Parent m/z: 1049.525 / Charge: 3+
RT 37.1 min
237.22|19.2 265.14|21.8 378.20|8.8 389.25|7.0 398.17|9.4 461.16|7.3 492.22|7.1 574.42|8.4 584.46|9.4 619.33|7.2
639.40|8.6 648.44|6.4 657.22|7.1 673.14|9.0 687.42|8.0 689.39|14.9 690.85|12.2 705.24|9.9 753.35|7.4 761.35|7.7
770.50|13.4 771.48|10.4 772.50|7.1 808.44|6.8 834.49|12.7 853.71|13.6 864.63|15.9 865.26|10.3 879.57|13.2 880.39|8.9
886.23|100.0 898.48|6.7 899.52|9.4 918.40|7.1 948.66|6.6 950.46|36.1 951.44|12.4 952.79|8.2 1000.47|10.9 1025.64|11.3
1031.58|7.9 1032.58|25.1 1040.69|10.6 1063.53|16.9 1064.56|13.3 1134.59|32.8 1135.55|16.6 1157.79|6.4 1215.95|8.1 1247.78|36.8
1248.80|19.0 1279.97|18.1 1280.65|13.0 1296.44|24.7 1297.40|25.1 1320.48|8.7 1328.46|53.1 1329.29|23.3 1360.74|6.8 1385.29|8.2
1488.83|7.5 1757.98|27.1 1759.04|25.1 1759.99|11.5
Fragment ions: 389.25 y3+; 619.33 y5+; 950.46 y8+; 1063.53 y9+; 1134.59 y10+; 1247.78 y11+; 1360.74 y12+; 1488.83 y13+; 1757.98 y16+; 879.57 y16++; 1000.47 y18++; 1157.79 y21++; 1279.97 y23++; 853.71 y23+++; 1328.46 y24++; 886.23 y24+++; 1385.29 y25++; 265.14 b2+; 378.20 b3+; 492.22 b4+; 948.66 b8+; 1040.69 y19-H2O++; 1031.58 b9-H2O+; 1032.58 b9-NH3+; 237.22 a2+; 951.44 y8+ isotope; 1064.56 y9+ isotope; 1135.55 y10+ isotope; 1248.80 y11+ isotope; 1759.04 y16+ isotope
Top candidate: TYLNPPM[+15.9949]DTVLKPGDQIIAISEDDDTIR (prob. 99%)
Theoretical neutral mass: 3145.5489 Da | Intensity explained: 62% | Bonds covered: 16 of 27 | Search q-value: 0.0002

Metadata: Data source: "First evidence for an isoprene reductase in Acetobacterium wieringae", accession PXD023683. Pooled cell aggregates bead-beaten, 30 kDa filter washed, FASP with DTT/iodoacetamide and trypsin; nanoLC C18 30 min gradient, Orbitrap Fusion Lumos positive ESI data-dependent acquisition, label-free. Conditions of this sample: organism: enrichment culture (Acetobacterium wieringae and Comamonas sp.); material: cells; medium: H2/bicarbonate minimal medium; treatment: no isoprene; time: 10 days. Digestion: trypsin. Instrument and fragmentation method: Orbitrap Fusion Lumos, HCD. Fragment m/z values are accurate only to about 0.5.